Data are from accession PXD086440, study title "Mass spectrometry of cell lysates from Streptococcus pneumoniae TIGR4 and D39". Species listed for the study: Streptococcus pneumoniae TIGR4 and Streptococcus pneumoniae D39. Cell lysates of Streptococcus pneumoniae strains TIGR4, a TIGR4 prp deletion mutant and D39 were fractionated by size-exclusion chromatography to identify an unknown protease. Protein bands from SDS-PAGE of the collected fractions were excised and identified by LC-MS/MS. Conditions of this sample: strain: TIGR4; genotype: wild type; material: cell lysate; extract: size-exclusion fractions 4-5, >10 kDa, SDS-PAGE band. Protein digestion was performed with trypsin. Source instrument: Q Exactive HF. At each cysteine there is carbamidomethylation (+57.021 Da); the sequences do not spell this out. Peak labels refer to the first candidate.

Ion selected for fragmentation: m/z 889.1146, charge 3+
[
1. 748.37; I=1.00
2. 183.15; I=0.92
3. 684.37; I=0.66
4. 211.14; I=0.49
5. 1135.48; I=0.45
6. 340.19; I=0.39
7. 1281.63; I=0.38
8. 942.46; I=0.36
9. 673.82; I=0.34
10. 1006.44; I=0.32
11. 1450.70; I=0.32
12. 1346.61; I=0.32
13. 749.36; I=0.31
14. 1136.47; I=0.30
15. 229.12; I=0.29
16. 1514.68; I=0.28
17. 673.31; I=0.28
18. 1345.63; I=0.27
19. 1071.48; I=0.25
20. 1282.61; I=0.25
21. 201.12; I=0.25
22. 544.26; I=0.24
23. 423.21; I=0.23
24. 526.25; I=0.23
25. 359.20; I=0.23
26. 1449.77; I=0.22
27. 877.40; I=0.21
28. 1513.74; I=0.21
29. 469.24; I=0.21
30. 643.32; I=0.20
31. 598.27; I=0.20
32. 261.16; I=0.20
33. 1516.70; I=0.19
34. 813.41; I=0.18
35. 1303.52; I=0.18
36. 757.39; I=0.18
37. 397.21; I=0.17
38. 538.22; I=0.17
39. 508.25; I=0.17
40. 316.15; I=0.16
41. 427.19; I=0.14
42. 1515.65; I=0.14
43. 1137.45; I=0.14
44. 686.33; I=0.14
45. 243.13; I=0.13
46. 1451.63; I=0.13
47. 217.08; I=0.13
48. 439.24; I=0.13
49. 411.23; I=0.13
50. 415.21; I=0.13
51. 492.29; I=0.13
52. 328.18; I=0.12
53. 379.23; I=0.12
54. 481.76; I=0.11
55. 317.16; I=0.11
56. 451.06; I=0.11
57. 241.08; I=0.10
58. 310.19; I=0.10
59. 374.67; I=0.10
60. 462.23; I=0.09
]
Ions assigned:
y3	423.21
y4	538.22
y6	748.37
y7	877.40
y8	1006.44
y9	1135.48
y11	1345.63
y11++	673.31
y13	1513.74
b2	229.12
b3	328.18
b4	415.21
b5	544.26
b6	643.32
b9	942.46
y5-H2O++	317.16
y7-CH4SO	813.41
y9-CH4SO	1071.48
y11-CH4SO	1281.63
b4-H2O	397.21
b5-H2O	526.25
a2	201.12
int(EPI)	340.19
int(PIEEE)	598.27
y11++ iso1	673.82
Proposed peptide: EVVSEVLGEPIPAPIEEEPIDM(+15.99)TR
P(correct): 99%
Not ruled out: n/a
Mods: oxidation on M22
Monoisotopic mass: 2664.3204 Da
Backbone bonds with an ion: 14 of 23
Taxon: Streptococcus pneumoniae